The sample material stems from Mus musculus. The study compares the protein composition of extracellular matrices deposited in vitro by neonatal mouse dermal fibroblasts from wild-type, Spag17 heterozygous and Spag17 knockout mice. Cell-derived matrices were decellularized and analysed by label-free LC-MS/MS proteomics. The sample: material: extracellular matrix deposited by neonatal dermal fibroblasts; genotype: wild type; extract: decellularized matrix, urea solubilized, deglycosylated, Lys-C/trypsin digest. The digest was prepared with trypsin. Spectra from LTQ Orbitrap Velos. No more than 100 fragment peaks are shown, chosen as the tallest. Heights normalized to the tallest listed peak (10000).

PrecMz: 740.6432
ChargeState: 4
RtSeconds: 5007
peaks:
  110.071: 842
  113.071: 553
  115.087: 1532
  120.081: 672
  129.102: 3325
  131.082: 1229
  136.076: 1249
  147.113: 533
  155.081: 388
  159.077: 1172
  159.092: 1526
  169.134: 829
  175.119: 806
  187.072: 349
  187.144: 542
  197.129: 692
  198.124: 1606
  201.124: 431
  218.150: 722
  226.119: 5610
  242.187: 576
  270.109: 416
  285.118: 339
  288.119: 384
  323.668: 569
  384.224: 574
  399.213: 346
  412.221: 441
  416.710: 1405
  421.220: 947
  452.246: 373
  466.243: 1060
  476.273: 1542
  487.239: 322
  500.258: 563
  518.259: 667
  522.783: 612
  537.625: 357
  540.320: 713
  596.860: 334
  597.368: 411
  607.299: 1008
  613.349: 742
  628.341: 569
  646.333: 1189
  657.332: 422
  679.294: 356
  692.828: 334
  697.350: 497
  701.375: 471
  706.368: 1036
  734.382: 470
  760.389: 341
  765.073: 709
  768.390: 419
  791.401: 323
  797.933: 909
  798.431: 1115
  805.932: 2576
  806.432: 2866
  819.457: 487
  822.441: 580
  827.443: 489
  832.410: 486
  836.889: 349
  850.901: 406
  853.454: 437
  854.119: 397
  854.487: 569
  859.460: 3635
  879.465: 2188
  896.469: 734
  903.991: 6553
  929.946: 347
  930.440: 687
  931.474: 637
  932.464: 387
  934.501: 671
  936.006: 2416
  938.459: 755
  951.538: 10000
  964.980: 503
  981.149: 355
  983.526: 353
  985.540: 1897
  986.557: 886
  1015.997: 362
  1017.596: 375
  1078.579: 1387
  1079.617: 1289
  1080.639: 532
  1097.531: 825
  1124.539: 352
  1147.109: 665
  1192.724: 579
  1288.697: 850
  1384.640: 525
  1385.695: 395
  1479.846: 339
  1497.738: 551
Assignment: GTPQPSVHWVLYDGTELKPLQLTHSR
How sure: 99%
PTMs: none
Molecular formula: C134H207N37O39
Calculated monoisotopic mass: 2958.5352 Da
Error: +2.9 ppm
Matched intensity: 44%
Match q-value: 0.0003
From protein: Immunoglobulin superfamily member 10 (Igsf10, Q3V1M1)
Residues: 1839-1864
Precursor neutral mass: 2958.544 Da
Peaks accounted for:
mz,ion
175.12,y1
399.21,y3
500.26,y4
613.35,y5
854.49,y7
951.54,y8
476.27,y8++
540.32,y9++
1192.72,y10
596.86,y10++
797.93,y14++
879.47,y15++
936.01,y16++
985.54,y17++
1078.58,y18++
1147.11,y19++
765.07,y19+++
1288.70,y22++
859.46,y22+++
934.50,y24+++
159.08,b2
131.08,a2
270.11,int(GTE-H2O)
288.12,int(GTE)
412.22,int(QPSV)
421.22,int(PSVH)
607.30,int(PSVHW)
646.33,int(PQPSVH)
706.37,int(PSVHWV)
110.07,imm. H
136.08,imm. Y
159.09,imm. W
798.43,y14++ isotope